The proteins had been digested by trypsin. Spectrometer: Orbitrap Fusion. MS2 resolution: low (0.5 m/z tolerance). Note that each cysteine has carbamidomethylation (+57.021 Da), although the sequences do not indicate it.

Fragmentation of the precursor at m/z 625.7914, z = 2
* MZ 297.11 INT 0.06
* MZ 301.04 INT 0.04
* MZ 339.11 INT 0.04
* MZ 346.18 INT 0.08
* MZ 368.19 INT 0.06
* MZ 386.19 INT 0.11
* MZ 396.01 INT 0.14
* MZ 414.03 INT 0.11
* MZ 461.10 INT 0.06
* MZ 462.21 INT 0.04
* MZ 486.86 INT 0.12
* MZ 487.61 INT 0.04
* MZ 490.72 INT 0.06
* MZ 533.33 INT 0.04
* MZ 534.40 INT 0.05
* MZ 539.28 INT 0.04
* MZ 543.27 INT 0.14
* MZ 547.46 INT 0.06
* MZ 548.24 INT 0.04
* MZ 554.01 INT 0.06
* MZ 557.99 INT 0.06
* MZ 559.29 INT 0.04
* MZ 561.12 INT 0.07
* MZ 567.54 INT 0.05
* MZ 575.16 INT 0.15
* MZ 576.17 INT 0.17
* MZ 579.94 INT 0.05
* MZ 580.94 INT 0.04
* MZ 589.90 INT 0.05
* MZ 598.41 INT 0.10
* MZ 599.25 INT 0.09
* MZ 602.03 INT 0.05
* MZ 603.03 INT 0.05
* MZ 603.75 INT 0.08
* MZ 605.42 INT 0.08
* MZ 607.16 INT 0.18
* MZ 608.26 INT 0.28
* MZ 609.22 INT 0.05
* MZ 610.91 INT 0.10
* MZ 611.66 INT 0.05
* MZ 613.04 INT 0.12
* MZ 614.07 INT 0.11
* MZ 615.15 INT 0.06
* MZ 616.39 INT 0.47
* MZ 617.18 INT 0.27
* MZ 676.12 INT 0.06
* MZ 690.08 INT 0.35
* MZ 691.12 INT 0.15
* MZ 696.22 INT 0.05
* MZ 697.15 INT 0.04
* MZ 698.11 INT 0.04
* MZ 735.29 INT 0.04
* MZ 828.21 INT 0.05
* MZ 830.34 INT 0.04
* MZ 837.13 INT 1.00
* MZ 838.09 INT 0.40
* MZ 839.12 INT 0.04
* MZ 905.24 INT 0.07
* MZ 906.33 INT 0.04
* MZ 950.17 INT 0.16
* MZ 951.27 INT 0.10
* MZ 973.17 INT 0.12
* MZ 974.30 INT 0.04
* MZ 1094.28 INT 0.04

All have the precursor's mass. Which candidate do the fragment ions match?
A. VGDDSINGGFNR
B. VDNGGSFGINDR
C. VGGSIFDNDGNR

C.

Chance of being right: 0.99
Interpreted peaks: 301.04 = b4, 396.01 = b5-H2O, 414.03 = b5, 461.10 = y4, 557.99 = y5-NH3, 561.12 = b6, 575.16 = y5, 576.17 = y11^2, 616.39 = precursor-H2O^2, 676.12 = b7, 690.08 = y6, 691.12 = y6 iso1, 837.13 = y7, 838.09 = y7 iso1, 905.24 = b9, 906.33 = b9 iso1, 950.17 = y8, 951.27 = y8 iso1, 1094.28 = y10